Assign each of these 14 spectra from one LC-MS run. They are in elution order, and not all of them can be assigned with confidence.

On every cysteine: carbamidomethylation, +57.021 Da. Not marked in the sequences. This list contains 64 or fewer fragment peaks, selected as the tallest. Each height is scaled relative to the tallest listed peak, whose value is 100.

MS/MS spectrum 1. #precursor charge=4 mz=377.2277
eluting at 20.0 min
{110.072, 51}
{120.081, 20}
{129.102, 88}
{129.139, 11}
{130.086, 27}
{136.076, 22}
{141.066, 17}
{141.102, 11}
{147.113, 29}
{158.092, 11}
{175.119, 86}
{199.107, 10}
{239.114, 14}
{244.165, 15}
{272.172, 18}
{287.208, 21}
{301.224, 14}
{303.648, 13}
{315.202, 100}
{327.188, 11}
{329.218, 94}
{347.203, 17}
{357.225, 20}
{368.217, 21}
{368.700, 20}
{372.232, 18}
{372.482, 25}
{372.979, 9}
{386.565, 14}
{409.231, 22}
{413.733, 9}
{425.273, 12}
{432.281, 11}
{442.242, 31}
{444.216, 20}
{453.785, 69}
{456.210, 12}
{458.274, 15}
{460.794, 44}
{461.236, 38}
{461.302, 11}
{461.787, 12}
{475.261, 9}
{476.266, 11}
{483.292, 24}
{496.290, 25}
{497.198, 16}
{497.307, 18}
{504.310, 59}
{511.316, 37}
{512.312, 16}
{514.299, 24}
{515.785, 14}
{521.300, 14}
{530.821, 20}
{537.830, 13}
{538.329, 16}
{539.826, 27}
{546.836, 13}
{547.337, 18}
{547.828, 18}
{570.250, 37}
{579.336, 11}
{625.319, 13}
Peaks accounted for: no assignments
Proposed peptide: unidentified

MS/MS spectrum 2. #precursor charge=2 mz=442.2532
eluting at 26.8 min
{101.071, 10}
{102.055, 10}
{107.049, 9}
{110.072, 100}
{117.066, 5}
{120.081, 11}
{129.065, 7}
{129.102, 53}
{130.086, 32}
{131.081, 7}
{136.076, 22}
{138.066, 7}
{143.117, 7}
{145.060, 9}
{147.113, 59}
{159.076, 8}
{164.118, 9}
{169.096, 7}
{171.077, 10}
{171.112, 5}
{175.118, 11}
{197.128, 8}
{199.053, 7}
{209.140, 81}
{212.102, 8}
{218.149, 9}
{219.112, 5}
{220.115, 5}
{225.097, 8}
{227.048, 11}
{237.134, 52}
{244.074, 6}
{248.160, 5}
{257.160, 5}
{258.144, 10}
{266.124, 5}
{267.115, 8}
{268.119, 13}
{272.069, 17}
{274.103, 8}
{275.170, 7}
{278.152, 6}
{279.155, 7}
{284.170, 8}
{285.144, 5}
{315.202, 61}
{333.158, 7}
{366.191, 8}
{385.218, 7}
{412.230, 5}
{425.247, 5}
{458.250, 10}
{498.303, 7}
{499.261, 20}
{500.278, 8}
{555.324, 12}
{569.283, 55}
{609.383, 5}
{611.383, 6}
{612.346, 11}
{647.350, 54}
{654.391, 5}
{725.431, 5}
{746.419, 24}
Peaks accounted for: 110.072 imm. H, 147.113 y1, 129.102 y1-H2O, 130.086 y1-NH3, 555.324 y5, 258.144 internal SAV, 212.102 b3-H2O, 284.170 y2, 159.076 b2, 131.081 a2, 725.431 y7, 654.391 y6
Proposed peptide: ASAVSAIHK - 80%

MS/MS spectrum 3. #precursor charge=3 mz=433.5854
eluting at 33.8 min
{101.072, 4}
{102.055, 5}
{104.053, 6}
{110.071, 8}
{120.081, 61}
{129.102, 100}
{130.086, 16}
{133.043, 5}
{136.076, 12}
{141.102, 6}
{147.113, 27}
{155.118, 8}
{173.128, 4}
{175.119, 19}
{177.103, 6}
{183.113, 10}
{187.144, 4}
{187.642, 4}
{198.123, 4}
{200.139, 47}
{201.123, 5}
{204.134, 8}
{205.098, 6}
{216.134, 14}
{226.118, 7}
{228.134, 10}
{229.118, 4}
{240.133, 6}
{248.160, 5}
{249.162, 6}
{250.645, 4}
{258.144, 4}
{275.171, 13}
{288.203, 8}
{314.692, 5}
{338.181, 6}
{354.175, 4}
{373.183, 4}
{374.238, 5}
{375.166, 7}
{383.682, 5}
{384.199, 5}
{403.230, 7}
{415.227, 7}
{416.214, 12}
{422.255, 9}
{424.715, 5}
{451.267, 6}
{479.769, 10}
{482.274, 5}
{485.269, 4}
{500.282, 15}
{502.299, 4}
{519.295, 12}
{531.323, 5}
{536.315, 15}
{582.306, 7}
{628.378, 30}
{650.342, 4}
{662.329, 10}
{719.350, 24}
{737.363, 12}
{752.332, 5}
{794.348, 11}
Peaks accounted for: 129.102 y1-H2O, 200.139 a2, 628.378 y6, 147.113 y1, 130.086 y1-NH3, 536.315 y10++, 479.769 y9++, 228.134 b2, 422.255 y8++, 240.133 internal PAA, 314.692 y6++, 482.274 internal PAANK, 531.323 y5, 354.175 internal PAAN
Proposed peptide: NILDSKPAANKK - 90%
Probably co-isolated: FGCQVAGK [z=2] - 204.134 y2, 205.098 b2, 275.171 y3, 374.238 y4, 502.299 y5, 662.329 y6, 719.350 y7

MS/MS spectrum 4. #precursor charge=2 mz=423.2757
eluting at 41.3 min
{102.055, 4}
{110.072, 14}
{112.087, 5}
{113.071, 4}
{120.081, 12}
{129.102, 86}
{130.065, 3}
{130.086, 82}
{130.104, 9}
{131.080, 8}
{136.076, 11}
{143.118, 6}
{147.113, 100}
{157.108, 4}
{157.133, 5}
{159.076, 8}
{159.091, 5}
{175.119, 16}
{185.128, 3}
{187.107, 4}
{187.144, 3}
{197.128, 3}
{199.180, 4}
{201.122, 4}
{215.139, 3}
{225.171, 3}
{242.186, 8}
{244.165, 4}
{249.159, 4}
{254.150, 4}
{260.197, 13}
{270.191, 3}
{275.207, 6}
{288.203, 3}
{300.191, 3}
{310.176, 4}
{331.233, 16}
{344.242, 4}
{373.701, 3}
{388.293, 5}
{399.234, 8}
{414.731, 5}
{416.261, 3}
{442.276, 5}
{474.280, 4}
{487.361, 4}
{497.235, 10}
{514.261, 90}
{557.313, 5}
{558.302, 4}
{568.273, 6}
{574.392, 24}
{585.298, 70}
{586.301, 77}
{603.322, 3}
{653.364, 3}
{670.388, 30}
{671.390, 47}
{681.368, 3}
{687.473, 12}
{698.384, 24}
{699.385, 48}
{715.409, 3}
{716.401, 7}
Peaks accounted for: 147.113 y1, 129.102 y1-H2O, 130.086 y1-NH3, 574.392 y5, 687.473 y6, 130.104 y1-H2O isotope, 159.076 b2, 131.080 a2, 275.207 y2, 388.293 y3, 254.150 b3-H2O, 344.242 y6++, 487.361 y4, 244.165 a3, 300.191 internal LSV
Proposed peptide: GTLSVLKK - 90%
Probably co-isolated: RLEDALK [z=2] - 260.197 y2, 270.191 b2, 331.233 y3, 399.234 b3, 514.261 b4, 585.298 b5, 698.384 b6

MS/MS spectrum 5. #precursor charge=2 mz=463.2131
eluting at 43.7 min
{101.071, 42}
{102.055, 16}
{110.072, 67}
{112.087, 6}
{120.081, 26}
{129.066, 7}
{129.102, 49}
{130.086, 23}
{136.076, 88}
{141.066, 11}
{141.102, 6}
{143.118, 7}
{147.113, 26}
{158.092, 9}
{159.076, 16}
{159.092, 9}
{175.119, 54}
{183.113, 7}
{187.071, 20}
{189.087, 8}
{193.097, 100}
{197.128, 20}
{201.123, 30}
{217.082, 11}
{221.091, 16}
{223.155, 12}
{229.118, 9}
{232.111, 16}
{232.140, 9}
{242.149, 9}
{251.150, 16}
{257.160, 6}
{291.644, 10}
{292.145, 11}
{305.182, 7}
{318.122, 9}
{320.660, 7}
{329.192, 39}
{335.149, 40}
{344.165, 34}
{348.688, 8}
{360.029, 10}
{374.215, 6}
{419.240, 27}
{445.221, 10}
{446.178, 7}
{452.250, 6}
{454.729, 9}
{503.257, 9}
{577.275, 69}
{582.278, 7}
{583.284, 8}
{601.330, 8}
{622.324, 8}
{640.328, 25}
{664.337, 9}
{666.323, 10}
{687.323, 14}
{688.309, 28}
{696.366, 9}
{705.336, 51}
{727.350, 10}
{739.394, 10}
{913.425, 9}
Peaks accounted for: 193.097 a2, 136.076 imm. Y, 577.275 y4, 175.119 y1, 705.336 y5, 101.071 imm. Q, 335.149 y2, 344.165 y5-H2O++, 688.309 y5-NH3, 102.055 imm. E, 221.091 b2, 687.323 y5-H2O, 242.149 internal QL, 318.122 y2-NH3, 158.092 y1-NH3, 446.178 y3-H2O, 112.087 imm. R-NH3
Proposed peptide: GYQLECR - 65%

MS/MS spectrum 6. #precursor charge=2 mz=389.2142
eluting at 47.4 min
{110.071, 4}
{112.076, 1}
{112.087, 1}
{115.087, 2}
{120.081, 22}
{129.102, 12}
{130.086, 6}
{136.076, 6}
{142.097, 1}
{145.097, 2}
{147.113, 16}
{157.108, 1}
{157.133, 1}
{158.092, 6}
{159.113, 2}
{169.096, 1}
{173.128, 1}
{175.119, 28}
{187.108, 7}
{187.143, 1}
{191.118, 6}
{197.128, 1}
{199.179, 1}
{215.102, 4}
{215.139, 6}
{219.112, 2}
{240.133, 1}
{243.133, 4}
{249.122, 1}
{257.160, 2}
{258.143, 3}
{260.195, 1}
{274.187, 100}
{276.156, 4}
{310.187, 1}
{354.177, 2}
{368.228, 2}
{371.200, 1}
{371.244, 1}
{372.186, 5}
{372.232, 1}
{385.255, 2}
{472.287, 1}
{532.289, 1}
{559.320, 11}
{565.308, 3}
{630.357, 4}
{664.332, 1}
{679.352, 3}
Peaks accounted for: 175.119 y1, 120.081 imm. F, 559.320 y5, 158.092 y1-NH3, 191.118 a2, 630.357 y6, 219.112 b2, 385.255 y3, 368.228 y3-NH3, 112.087 imm. R-NH3, 472.287 y4, 157.108 y1-H2O
Proposed peptide: FASSPLR - 80%

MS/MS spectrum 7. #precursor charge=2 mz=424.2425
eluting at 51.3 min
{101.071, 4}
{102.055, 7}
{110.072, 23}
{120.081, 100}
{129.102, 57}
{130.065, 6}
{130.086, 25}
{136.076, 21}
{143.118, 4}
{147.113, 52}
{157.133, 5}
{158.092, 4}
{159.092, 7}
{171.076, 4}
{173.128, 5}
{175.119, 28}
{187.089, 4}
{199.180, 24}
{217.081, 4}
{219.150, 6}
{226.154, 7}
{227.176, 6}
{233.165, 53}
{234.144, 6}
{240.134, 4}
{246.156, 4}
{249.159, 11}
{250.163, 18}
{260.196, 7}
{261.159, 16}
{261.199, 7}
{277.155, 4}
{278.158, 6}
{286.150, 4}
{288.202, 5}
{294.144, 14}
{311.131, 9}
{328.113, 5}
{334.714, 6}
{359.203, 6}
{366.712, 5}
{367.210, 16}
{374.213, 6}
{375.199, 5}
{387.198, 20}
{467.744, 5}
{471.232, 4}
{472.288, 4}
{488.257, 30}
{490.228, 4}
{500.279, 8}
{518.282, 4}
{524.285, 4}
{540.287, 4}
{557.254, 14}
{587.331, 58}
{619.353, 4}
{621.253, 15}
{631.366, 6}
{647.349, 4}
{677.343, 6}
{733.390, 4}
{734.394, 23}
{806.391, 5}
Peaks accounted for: 120.081 imm. F, 233.165 a2, 488.257 y4, 175.119 y1, 734.394 y6, 261.159 b2, 374.213 y3, 101.071 imm. Q, 158.092 y1-NH3, 471.232 y4-NH3, 286.150 y2-NH3
Proposed peptide: LFVNAQR - 85%
Probably co-isolated: RTELFLKEHDHLR [z=4] - 288.202 y2, 387.198 b3, 500.279 b4, 540.287 y4, 647.349 b5, 677.343 y5, 806.391 y6

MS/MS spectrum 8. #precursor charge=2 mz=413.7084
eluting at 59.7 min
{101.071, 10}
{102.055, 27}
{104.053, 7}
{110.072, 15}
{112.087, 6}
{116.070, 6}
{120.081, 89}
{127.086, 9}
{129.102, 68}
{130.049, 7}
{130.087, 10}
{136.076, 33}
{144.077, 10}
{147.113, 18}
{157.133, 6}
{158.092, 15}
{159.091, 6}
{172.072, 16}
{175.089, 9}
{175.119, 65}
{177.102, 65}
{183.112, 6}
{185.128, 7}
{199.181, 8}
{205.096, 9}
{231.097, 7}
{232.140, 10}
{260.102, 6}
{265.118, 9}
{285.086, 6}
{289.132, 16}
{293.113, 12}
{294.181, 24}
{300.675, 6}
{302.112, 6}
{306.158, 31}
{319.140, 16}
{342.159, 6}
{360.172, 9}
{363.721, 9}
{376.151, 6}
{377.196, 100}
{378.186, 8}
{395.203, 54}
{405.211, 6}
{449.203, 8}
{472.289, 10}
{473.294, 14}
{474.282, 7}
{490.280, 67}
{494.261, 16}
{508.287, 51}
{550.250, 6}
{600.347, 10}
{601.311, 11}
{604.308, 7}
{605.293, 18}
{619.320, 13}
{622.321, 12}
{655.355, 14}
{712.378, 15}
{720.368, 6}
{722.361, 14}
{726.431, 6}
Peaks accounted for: 120.081 imm. F, 129.102 y1-H2O, 177.102 a2, 102.055 imm. E, 294.181 y2, 147.113 y1, 605.293 y5-NH3, 494.261 y4, 622.321 y5, 101.071 imm. Q, 130.087 y1-NH3, 205.096 b2, 604.308 y5-H2O, 405.211 y3-H2O
Proposed peptide: GFQAEFK - 60%
Probably co-isolated: VKYETELAMR [z=3] - 175.119 y1, 306.158 y2, 377.196 y3, 490.280 y4, 619.320 y5, 720.368 y6

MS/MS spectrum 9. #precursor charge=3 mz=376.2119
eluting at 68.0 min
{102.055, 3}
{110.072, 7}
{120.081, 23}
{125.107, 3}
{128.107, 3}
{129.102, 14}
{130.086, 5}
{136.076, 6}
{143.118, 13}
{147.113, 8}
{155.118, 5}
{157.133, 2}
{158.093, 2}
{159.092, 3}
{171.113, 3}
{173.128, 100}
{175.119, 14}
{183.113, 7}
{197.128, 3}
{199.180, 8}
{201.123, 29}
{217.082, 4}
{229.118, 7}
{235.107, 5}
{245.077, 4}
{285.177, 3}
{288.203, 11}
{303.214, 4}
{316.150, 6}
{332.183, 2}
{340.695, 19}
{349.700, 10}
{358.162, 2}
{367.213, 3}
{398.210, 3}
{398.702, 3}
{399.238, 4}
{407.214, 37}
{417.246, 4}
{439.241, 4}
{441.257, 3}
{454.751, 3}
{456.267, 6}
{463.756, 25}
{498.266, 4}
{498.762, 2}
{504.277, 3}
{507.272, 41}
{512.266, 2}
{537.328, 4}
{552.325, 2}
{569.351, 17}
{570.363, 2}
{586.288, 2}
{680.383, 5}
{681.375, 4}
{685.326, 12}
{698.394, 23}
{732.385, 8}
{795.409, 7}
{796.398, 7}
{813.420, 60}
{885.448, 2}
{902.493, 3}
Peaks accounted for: no assignments
Proposed peptide: no confident match

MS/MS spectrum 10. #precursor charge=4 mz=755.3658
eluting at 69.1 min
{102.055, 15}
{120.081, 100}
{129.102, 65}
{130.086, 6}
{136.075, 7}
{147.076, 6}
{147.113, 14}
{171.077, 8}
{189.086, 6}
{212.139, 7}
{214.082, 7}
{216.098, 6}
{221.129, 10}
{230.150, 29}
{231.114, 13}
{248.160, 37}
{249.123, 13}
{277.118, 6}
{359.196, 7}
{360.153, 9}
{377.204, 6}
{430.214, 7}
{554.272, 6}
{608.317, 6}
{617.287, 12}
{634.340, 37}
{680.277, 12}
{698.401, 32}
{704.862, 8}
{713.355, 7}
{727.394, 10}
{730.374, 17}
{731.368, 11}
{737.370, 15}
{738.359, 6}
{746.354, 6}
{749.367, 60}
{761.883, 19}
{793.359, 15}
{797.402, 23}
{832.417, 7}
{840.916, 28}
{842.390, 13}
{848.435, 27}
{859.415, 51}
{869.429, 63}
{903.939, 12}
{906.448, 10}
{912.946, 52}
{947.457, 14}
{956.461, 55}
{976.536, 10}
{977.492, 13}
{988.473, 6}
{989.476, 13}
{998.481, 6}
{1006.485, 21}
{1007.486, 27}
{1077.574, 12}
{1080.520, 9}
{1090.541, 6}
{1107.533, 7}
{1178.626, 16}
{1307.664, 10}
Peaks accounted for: no assignments
Proposed peptide: none found

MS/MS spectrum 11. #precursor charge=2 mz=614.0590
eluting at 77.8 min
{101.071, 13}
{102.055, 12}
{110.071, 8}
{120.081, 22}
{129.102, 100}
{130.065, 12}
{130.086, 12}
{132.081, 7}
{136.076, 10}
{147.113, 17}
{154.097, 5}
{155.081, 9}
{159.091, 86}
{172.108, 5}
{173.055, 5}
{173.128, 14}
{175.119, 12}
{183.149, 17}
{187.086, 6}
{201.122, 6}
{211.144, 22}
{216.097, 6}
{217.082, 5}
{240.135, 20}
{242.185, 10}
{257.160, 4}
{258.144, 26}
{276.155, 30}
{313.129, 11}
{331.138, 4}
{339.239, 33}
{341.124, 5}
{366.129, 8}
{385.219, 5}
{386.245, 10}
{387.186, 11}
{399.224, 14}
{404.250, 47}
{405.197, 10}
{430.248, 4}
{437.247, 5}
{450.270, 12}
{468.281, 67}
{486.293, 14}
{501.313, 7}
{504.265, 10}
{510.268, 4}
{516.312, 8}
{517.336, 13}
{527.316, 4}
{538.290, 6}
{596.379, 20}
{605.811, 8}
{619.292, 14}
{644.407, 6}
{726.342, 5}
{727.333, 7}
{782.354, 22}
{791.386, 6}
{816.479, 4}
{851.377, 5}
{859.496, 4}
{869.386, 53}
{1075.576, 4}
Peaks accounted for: no assignments
Proposed peptide: unassigned

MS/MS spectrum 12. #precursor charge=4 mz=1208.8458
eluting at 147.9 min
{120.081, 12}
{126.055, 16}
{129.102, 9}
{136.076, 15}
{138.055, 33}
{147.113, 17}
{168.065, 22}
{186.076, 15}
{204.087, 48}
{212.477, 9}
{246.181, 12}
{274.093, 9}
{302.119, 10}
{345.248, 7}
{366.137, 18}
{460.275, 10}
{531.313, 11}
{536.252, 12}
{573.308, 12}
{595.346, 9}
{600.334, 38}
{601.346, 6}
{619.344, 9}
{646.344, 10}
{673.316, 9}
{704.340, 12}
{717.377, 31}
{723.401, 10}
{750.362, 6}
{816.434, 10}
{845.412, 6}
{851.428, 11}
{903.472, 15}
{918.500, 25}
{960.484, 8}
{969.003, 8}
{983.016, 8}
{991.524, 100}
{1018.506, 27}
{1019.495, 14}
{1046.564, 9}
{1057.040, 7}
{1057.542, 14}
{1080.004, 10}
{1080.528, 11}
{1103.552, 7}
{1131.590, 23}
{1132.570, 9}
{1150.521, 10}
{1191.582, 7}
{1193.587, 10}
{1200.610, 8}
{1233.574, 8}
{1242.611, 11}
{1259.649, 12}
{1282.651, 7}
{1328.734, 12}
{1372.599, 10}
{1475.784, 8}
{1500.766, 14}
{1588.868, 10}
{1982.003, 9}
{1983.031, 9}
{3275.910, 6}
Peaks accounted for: no assignments
Proposed peptide: unknown

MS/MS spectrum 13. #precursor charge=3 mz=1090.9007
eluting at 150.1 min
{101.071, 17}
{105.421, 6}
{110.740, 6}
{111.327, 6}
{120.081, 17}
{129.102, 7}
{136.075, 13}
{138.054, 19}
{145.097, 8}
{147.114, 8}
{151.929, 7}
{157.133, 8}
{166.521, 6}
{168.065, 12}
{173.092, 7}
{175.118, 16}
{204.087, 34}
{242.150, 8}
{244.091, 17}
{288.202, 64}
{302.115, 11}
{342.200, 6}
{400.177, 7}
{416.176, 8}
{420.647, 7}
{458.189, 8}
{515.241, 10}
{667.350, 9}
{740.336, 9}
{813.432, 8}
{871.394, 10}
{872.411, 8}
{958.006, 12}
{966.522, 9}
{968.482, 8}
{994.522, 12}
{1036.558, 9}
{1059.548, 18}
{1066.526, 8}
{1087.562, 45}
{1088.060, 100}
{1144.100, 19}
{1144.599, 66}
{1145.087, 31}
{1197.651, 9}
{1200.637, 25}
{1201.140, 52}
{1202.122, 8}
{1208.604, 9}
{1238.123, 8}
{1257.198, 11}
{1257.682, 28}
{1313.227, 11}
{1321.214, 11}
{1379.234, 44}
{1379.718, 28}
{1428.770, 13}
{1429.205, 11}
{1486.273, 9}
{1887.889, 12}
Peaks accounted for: 1088.060 y19++ isotope, 288.202 y2, 1201.140 y21++ isotope, 1087.562 y19++, 1257.682 y10, 1200.637 y21++, 1144.100 y20++, 101.071 imm. Q, 175.118 y1, 958.006 y16++, 1321.214 y23++, 515.241 b5, 416.176 b4, 145.097 a2, 458.189 internal QDVD, 173.092 b2, 342.200 internal VIE
Proposed peptide: TAQDVDQLLLGMASQISELEDRIVIEDLR - 90%

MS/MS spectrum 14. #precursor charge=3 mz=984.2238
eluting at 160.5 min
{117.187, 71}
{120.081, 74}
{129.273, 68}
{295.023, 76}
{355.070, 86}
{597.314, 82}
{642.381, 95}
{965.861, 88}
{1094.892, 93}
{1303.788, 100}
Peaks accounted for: no assignments
Proposed peptide: no peptide assigned

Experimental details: The sample was prepared from Mus musculus. Recorded for this sample: genotype: wild type; material: intestine; extract: integral membrane fraction (carbonate-extracted); time: adult. The protease here was trypsin.